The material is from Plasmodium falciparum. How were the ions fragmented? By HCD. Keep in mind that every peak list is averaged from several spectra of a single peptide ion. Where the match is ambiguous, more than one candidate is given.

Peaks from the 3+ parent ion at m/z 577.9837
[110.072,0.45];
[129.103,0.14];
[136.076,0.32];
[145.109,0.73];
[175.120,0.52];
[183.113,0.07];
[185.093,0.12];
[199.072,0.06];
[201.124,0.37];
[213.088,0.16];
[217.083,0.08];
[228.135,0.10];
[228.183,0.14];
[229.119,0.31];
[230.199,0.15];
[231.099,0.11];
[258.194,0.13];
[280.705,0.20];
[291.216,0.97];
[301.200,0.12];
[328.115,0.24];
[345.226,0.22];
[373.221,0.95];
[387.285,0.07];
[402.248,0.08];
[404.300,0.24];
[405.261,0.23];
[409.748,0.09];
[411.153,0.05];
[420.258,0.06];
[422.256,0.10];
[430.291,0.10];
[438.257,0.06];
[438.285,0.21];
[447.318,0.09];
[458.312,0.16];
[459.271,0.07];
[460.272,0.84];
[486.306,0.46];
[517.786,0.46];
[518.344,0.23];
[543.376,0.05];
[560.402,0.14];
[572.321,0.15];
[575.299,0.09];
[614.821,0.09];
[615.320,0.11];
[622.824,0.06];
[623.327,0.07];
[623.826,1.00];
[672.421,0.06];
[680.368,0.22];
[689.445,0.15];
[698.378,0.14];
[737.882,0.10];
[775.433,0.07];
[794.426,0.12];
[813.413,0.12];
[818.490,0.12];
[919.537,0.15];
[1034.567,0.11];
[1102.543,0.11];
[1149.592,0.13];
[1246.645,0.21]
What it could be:
- (itraq4)-IDLPDDTEEIK(itraq4)R (99%)
Molecular formula: C69[13C]6H126N18[15N]2O26
Residues the ladder does not order: none
Peaks accounted for: y1 +R at 175.120; y2 +K(itraq4) at 447.318; y3 +I at 560.402; y3²⁺ at 280.705; y4 +E at 689.445; y4²⁺ at 345.226; y5 +E at 818.490; y5²⁺ at 409.748; y6 +T at 919.537; y6²⁺ at 460.272; y7 +D at 1034.567; y7²⁺ at 517.786; y8 +D at 1149.592; y8²⁺ at 575.299; y9 +P at 1246.645; y9²⁺ at 623.826; y10²⁺ +L at 680.368; y11²⁺ +D at 737.882; b1 +(itraq4)-I at 258.194; b2 +D at 373.221; b3 +L at 486.306; b6 +PDD at 813.413; y2-NH3 at 430.291; y3-NH3 at 543.376; y4-NH3 at 672.421; y9-H2O²⁺ at 614.821; a1 at 230.199; a3 at 458.312; PD-CO internal at 185.093; DT-H2O internal at 199.072; DL-CO internal at 201.124; PD internal at 213.088; DT internal at 217.083; DL internal at 229.119; TE internal at 231.099; PDD internal at 328.115; cleaved tag at 145.109; y9-H2O²⁺+i at 615.320